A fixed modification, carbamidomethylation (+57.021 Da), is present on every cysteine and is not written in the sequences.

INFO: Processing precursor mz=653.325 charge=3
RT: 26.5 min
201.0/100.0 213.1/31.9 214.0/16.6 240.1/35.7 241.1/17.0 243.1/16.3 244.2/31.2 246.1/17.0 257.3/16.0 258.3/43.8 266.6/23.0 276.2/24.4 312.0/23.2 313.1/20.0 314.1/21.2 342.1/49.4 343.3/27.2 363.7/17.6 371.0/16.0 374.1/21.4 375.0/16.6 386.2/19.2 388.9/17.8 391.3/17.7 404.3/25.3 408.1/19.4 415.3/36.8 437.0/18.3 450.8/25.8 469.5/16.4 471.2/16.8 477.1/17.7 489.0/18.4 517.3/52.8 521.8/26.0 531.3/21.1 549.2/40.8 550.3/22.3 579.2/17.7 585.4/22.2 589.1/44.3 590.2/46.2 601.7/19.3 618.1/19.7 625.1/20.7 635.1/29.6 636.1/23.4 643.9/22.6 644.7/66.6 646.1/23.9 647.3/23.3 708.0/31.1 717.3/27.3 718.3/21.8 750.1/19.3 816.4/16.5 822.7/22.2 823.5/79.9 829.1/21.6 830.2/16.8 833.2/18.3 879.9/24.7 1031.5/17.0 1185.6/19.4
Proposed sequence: EALPDEKDEDVAEIKEK [very strong]
Elemental formula: C83H136N20O34
Theoretical neutral mass: 1956.9528 Da
Backbone bonds with an ion: 7 of 16
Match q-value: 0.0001
Protein match: Teichuronic acid biosynthesis protein TuaF (tuaF, O32269)
Location: 77-93
Organism: Bacillus subtilis
Precursor neutral mass: 1956.953 Da
Order not fixed by the main ion series: E1-A2, P4-D8, E9-D10, V11-E13, E16-K17
Fragment ions:
201.0	b2
276.2	y2
314.1	b3
386.2	y3-H2O
404.3	y3
517.3	y4
531.3	y9++
549.2	y14+++
708.0	y12-H2O++
717.3	y6 or y12++
816.4	y7
879.9	y15++

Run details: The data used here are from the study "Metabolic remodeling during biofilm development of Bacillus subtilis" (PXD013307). Sample: Bacillus subtilis subsp. subtilis NCIB 3610 = ATCC 6051 = DSM 10. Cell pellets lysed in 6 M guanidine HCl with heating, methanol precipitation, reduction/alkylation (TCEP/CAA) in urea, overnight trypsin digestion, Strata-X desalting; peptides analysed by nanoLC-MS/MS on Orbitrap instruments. Conditions of this sample: strain: NCIB 3610; material: pellicle biofilm cells; time: 32 h. The protease here was trypsin. Tandem mass spectra were obtained by HCD. Fragment tolerance: 0.5 m/z.